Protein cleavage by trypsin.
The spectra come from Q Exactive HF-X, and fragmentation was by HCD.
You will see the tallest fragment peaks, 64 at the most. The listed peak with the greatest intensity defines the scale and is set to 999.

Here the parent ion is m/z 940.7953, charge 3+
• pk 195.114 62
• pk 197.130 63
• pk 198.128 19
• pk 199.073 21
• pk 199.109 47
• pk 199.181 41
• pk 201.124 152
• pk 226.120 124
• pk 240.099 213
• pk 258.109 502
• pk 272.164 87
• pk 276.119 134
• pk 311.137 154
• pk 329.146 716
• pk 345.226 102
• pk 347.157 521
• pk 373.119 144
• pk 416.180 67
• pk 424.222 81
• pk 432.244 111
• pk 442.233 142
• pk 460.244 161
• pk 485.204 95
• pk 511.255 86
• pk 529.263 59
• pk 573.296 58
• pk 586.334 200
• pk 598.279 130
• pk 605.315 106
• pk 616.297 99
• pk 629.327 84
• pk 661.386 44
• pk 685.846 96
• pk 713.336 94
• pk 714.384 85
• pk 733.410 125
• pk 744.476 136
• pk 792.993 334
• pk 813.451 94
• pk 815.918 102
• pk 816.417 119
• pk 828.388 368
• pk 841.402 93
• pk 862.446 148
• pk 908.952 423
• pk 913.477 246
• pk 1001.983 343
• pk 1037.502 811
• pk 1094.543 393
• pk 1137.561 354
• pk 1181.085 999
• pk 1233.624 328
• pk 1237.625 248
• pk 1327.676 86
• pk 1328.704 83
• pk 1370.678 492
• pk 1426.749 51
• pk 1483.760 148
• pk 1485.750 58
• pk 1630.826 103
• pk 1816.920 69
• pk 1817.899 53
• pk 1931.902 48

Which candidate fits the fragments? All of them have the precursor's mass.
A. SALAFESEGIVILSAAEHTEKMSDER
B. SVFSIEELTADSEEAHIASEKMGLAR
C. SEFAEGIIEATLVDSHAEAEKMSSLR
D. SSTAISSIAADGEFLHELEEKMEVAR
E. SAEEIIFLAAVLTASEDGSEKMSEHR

Answer: D
Matched b and y ions by option: 2 for A, 1 for B, 0 for C, 21 for D and 1 for E.

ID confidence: confident
Peak assignments: [(201.124, "IS internal"), (258.109, "b3-H2O"), (272.164, "AIS internal"), (276.119, "b3"), (329.146, "b4-H2O"), (345.226, "y3"), (347.157, "b4"), (432.244, "a5"), (442.233, "b5-H2O"), (460.244, "b5"), (529.263, "b6-H2O"), (605.315, "y5"), (616.297, "b7-H2O"), (685.846, "y11²⁺"), (733.410, "y6"), (815.918, "y13²⁺"), (816.417, "y13²⁺ 13C"), (862.446, "y7"), (908.952, "y15²⁺"), (1001.983, "y17²⁺"), (1037.502, "y18²⁺"), (1137.561, "y20²⁺"), (1181.085, "y21²⁺"), (1233.624, "y10"), (1237.625, "y22²⁺"), (1370.678, "y11"), (1483.760, "y12"), (1630.826, "y13"), (1816.920, "y15"), (1931.902, "y16")]